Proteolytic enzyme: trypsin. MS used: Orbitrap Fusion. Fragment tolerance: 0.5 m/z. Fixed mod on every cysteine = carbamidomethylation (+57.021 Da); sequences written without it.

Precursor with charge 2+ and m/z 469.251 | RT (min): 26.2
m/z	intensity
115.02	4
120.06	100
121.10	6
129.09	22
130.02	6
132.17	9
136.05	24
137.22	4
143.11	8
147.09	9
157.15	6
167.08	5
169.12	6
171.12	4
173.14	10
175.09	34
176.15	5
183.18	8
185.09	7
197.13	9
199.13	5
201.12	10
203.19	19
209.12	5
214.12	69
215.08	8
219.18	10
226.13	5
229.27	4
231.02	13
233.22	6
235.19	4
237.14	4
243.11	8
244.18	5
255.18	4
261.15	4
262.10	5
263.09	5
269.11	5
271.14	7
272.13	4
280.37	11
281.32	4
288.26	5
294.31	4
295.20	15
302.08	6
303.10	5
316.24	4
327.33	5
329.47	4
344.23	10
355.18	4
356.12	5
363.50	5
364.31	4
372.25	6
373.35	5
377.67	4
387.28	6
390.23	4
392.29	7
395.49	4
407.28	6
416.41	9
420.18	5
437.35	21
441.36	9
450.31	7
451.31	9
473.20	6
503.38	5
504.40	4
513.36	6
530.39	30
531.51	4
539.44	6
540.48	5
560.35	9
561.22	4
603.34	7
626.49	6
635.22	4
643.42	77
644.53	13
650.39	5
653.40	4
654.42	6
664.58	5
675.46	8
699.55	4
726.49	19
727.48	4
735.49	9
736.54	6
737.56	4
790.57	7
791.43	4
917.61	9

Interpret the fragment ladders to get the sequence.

Precursor at m/z 469.251 and 2+, hence neutral mass 936.487 Da.

y series (read from the C-terminus; start 19.018, water plus a proton):
y1 175.09: +156.07 = R
y2 288.26: +113.17 = L/I
y3 416.41: +128.15 = K/Q
y4 530.39: +113.98 = N
y5 643.42: +113.03 = L/I
y6 790.57: +147.15 = maybe F, or M(+15.99)
Subtracting the last y ion from MH+: 146.92 = F

b series read N-terminus first; origin at a proton (1.007):
b2 295.20: +294.19 = a gap that fits F + F, or F + M(+15.99), or M + Y, or M(+15.99) + M(+15.99) (order open)
b 650.39: +355.19 = a gap, left open
From the last b ion to the whole peptide (MH+, less water): 269.09 = a gap that fits L/I + R (order open)

Putting the steps together: F[gap 147.15]LN(K/Q)LR. This is not a full sequence. L = Leu or Ile.

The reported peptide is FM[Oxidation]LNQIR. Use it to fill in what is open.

Gap 147.15 -> M[Oxidation] (147.035)
The whole peptide comes to 936.485 Da, against 936.487 measured.

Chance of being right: 99%
Annotation:
157.15	y1-H2O
175.09	y1
288.26	y2
295.20	b2
390.23	b3-H2O
416.41	y3
513.36	y4-NH3
530.39	y4
531.51	y4 isotope
643.42	y5
644.53	y5 isotope
650.39	b5
735.49	a6
790.57	y6
791.43	y6 isotope